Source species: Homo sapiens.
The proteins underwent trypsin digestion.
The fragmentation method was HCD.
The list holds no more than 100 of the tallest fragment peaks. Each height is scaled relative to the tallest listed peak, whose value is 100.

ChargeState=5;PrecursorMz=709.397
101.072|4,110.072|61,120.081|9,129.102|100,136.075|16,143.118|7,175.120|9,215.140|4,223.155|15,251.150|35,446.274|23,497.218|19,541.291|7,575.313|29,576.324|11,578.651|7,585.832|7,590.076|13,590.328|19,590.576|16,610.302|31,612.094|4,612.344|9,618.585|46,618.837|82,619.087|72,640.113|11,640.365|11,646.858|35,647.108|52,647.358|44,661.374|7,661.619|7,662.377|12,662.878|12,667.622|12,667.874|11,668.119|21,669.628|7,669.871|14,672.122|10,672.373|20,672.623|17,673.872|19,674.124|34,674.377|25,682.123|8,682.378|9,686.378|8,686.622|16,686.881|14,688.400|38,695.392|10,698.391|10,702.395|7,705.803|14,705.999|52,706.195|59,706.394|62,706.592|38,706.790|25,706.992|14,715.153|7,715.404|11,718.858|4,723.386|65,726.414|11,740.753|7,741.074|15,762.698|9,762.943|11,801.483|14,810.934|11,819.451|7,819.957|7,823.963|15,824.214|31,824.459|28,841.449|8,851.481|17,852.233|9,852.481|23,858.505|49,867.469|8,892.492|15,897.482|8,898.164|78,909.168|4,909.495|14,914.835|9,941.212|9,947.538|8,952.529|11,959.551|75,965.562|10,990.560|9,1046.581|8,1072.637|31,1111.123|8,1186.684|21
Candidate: HLMDLLKPELVRPATTLYQHNLTGILETAVR
How sure: high
Modified residues: none
Share of listed intensity explained: 46%
Protein match: Gamma-tubulin complex component 3 (TUBGCP3, Q96CW5)
Organism: Homo sapiens
Order taken from the database: H1-L2, M3-D4, P8-Y18, T28-V30
Assignments:
- 175.120: y1 +R
- 446.274: y4 +TAV
- 575.313: y5 +E
- 688.400: y6 +L
- 801.483: y7 +I
- 858.505: y8 +G
- 959.551: y9 +T
- 1072.637: y10 +L
- 1186.684: y11 +N
- 662.377: y12++ +H
- 726.414: y13++ +Q
- 898.164: y24+++
- 251.150: b2 +HL
- 497.218: b4 +MD
- 610.302: b5 +L
- 723.386: b6 +L
- 851.481: b7 +K
- 1046.581: b18++
- 740.753: b19+++ +Q
- 824.459: b21+++ +HN
- 914.835: b24+++ +LTG
- 952.529: b25+++ +I
- 762.943: b13-H2O++
- 223.155: a2
- 695.392: a6
- 705.803: prec-H2O^5
- 705.999: prec-NH3^5
- 101.072: Q immonium
- 110.072: H immonium
- 136.075: Y immonium
- 662.878: y12++ isotope
- 706.195: prec-NH3^5 isotope
- 706.394: prec-NH3^5 2nd isotope
- 706.592: prec-NH3^5 3rd isotope